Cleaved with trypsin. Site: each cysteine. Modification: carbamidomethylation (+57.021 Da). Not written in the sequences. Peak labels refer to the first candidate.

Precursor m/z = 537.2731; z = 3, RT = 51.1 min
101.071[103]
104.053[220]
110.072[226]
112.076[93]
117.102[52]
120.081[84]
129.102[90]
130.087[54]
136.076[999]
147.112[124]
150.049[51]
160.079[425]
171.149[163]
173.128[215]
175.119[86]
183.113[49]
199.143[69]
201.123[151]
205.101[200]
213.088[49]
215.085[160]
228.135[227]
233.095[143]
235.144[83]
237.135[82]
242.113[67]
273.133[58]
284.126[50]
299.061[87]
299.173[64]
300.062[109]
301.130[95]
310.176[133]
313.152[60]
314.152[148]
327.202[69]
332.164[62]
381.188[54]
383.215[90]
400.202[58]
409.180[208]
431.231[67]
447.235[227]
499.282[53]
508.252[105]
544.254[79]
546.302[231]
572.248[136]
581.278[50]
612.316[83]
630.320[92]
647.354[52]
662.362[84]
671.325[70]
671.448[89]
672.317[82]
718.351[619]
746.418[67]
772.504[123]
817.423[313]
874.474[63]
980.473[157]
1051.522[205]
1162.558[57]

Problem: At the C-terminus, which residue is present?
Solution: Lysine, i.e. K.

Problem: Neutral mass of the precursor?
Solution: With 1.00728 as the proton mass, (m/z − 1.00728) × 3 = 1608.797 Da.

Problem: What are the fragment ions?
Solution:
y1+ 147.112
y2+ 310.176
y3+ 447.235
y4+ 546.302
y6+ 718.351
y7+ 817.423
y8+ 980.473
y9+ 1051.522
b2+ 233.095
b3+ 332.164
b4+ 431.231
b6+ 630.320
y1-H2O+ 129.102
y1-NH3+ 130.087
y7-H2O++ 400.202
y10-NH3+ 1162.558
b2-H2O+ 215.085
b3-H2O+ 314.152
b6-H2O+ 612.316
a2+ 205.101
VV-CO internal 171.149
TV-CO internal 173.128
TV-H2O internal 183.113
VV internal 199.143
TV internal 201.123
VQ internal 228.135
VH internal 237.135
HY-CO internal 273.133
VQA internal 299.173
HY internal 301.130
VVQ internal 327.202
GDVH internal 409.180
imm Q 101.071
imm M 104.053
imm H 110.072
imm Y 136.076

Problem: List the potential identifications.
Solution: MTVVQAYVGDVHYK, 99%

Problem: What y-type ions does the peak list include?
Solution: y1, y2, y3, y4, y6, y7, y8 and y9.